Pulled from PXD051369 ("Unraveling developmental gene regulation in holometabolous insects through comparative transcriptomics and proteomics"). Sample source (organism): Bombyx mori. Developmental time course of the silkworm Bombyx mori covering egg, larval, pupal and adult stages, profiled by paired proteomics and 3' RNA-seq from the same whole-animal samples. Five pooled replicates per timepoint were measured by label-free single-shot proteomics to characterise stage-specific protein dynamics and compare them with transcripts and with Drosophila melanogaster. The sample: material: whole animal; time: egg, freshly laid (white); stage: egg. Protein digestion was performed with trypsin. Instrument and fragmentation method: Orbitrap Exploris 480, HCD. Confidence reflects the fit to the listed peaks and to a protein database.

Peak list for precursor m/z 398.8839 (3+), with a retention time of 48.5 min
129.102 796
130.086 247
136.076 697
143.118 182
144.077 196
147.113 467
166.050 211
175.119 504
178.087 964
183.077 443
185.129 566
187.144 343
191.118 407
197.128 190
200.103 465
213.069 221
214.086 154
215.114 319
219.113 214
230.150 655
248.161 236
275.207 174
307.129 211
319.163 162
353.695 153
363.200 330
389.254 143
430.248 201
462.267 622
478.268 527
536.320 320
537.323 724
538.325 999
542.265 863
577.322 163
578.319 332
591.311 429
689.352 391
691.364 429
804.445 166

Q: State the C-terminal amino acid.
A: It is lysine (K).

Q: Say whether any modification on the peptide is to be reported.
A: No reportable modification.

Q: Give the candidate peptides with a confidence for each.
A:
1) FAATLSDDVKK - 0.99

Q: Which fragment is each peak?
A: 129.102 -> y1-H2O, 130.086 -> y1-NH3, 147.113 -> y1, 191.118 -> a2, 219.113 -> b2, 275.207 -> y2, 591.311 -> b6, 691.364 -> y6, 804.445 -> y7

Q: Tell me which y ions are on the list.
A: y1, y2, y6 and y7.

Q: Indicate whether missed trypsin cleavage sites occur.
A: 1, C-terminal to K10.